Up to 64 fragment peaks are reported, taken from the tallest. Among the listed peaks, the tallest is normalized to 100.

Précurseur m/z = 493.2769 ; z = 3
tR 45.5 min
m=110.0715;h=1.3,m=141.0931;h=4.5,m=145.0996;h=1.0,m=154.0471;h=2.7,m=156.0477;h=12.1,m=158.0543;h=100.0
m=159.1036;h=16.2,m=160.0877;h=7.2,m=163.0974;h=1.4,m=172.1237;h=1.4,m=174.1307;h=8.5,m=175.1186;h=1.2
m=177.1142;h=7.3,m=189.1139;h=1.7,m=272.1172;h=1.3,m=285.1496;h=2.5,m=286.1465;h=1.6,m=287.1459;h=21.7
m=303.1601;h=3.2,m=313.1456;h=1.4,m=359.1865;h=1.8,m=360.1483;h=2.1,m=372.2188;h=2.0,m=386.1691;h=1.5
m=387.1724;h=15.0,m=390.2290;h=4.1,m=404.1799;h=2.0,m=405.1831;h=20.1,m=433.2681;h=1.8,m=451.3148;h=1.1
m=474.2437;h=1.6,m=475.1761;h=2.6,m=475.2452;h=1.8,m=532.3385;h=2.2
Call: [+304.2054]-AGVLASLEEER
Assignment confidence: strong, 90%
Formula: C56[13C]7H108N17[15N]O22 | Calculated mass: 1476.8091 Da | Share of listed intensity explained: 3% | Bonds covered: 3 of 10 | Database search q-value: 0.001 | Taxon: Penaeus vannamei | Measured neutral mass: 1476.809 Da
Interpreted peaks:
532.3385 → b3
433.2681 → b2
286.1465 → y2-18
175.1186 → y1

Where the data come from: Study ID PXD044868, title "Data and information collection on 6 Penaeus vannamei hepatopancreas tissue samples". The sample material stems from Penaeus vannamei. Experimental condition: material: hepatopancreas; treatment: white spot syndrome virus infection; time: 12 h post infection. The digest was prepared with trypsin. Measured on Q Exactive HF.